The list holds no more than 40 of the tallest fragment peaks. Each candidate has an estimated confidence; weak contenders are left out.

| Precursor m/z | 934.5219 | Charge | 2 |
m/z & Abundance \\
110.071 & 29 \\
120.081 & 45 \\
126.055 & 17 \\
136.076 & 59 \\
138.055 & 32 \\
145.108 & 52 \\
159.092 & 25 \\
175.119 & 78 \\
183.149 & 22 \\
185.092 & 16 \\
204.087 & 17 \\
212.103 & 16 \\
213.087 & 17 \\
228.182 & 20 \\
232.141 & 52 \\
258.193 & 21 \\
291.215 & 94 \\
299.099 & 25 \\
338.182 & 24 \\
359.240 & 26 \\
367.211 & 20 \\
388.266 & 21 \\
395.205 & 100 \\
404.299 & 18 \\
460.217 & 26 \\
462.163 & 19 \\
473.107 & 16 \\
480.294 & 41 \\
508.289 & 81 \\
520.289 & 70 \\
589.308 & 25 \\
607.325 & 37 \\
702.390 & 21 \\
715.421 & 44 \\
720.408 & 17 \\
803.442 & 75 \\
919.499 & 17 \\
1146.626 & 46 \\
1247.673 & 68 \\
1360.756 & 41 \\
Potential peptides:
1. (itraq4)-SYIITGGLGGFGLELAR | 0.99
Modified residues: an iTRAQ 4-plex tag on the N-terminus; Mass error: -1.8 ppm; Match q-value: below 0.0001; Source protein: Fatty acid synthase (Fasn, P19096); Residues: 1879-1895; Species: Mus musculus; Measured neutral mass: 1867.029 Da
Assigned peaks: [(395.205, "b2"), (508.289, "b3"), (175.119, "y1"), (1247.673, "y13"), (136.076, "Imm-Y"), (145.108, "cleaved tag"), (232.141, "b1"), (1146.626, "y12"), (120.081, "Imm-F"), (480.294, "a3"), (1360.756, "y14"), (359.240, "y3"), (367.211, "a2"), (919.499, "y9")]

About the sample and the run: organism=Mus musculus. Experimental condition: material: sperm; itraq mix: Cmtm4 knockout and wild type. Digestion enzyme: trypsin. The measurements were made on Q Exactive.